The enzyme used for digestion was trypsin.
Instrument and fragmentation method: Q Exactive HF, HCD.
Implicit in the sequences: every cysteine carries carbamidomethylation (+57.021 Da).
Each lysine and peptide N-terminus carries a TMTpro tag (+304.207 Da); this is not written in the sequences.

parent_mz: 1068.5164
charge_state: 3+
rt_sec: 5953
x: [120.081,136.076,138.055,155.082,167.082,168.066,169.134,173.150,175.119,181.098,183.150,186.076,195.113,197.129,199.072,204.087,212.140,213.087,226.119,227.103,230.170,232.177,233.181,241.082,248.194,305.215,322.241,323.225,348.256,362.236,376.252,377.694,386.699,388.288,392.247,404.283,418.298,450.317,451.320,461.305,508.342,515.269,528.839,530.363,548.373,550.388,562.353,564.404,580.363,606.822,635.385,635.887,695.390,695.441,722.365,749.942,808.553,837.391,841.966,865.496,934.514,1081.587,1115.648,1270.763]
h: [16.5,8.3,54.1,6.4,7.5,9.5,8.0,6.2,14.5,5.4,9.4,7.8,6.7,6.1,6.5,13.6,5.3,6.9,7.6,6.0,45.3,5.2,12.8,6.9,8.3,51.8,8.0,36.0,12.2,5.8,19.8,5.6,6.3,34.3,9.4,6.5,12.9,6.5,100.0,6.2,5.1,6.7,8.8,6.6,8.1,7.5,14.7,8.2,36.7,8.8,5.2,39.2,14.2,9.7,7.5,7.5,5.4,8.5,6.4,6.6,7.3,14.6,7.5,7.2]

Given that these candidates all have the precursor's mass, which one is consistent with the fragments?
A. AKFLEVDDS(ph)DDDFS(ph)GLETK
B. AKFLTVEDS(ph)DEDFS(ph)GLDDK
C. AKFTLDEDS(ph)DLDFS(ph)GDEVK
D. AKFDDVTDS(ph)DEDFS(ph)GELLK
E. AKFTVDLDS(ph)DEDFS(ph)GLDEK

AKFTVDLDS(ph)DEDFS(ph)GLDEK (E). b and y ions matched: 3 for A, 3 for B, 5 for C, 4 for D and 10 for E.

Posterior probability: 99%
Annotation:
120.08	immonium F
305.22	intact tag
348.26	a1
376.25	b1
451.32	y1
528.84	b4^2
562.35	y2-18
580.36	y2
635.89	b6^2
695.39	y3
749.94	b8^2
808.55	b2
841.97	b10-98^2
865.50	y5
934.51	y6-98
1081.59	y7-98
1270.76	b6